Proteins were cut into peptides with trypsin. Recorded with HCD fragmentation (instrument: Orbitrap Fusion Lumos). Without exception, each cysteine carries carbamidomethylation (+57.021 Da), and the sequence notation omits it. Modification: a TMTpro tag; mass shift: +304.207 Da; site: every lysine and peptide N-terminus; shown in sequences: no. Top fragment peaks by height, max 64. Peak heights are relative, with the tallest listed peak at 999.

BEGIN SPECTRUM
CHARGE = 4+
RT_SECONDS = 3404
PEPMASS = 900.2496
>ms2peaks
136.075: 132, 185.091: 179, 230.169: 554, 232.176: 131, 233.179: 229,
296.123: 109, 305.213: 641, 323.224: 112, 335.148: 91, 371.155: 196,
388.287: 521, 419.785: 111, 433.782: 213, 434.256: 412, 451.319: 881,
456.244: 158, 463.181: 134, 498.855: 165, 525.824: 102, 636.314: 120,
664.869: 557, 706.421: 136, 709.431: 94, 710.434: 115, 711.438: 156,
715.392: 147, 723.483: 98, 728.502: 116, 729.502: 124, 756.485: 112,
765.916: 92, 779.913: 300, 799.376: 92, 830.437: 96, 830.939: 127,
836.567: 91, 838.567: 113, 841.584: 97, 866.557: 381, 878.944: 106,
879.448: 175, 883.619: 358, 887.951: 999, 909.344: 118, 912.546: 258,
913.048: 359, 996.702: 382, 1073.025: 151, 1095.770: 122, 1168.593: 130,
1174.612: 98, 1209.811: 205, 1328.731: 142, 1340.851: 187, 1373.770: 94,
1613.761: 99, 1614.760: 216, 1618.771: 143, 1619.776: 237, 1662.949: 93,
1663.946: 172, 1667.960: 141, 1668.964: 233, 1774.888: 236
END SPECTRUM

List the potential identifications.
EKPSYDTETDPSEGLMNVLKK
Posterior probability: 0.99

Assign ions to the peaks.
Y immonium at 136.075 | int PS at 185.091 | tag ion at 305.213 | int PSEG at 371.155 | b2^2 at 433.782 | b1 at 434.256 | y1 at 451.319 | int PSYD at 463.181 | y3^2 at 498.855 | b4^2 at 525.824 | b6^2 at 664.869 | b7^2 at 715.392 | b8^2 at 779.913 | b9^2 at 830.437 | b9^2+i at 830.939 | a2 at 838.567 | b2 at 866.557 | b10-H2O^2 at 878.944 | b10-H2O^2+i at 879.448 | y2 at 883.619 | b10^2 at 887.951 | y11^2 at 912.546 | y11^2+i at 913.048 | y3 at 996.702 | b14^2 at 1073.025 | y4 at 1095.770 | y5 at 1209.811 | b6 at 1328.731 | y6 at 1340.851 | b10 at 1774.888